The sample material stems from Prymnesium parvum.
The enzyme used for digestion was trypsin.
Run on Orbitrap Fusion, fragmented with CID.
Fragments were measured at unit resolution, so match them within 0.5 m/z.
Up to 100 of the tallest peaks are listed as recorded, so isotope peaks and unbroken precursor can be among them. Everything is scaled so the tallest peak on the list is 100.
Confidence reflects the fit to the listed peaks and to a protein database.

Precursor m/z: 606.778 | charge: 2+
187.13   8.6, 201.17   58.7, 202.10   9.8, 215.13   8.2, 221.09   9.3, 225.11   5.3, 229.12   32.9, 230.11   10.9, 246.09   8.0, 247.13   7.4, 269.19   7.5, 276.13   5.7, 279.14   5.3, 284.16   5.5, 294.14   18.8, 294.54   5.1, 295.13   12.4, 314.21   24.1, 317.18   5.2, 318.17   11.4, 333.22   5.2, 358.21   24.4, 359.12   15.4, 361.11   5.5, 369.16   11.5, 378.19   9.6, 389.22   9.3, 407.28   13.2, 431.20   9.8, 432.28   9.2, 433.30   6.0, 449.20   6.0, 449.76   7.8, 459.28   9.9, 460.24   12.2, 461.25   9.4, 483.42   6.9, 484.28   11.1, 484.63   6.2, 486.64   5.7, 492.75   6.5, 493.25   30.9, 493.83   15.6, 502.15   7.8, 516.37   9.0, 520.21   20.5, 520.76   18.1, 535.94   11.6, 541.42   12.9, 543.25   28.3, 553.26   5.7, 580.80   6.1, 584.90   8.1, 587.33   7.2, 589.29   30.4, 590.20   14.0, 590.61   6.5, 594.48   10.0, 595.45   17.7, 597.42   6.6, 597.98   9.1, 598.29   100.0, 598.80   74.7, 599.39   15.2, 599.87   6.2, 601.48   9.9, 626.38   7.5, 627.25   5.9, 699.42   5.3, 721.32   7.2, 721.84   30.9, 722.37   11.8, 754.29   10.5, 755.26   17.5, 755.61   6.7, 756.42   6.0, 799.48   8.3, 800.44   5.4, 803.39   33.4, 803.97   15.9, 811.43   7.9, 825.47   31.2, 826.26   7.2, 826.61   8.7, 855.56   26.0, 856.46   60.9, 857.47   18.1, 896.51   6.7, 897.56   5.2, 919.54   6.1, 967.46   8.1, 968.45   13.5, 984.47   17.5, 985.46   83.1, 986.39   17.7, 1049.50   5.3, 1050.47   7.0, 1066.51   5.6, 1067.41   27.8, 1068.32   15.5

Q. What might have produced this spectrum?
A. DIETC(cam)YNAVK
Conf.: 99%
Alternative assignments: n/a

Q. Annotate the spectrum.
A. 246.09 y2, 317.18 y3, 594.48 y5, 754.29 y6, 855.56 y7, 984.47 y8, 492.75 y8^2+, 229.12 b2, 358.21 b3, 459.28 b4, 896.51 b7, 967.46 b8, 1066.51 b9, 1049.50 b9-NH3, 201.17 a2, 431.20 y4 or a4, 597.98 p-H2O^2+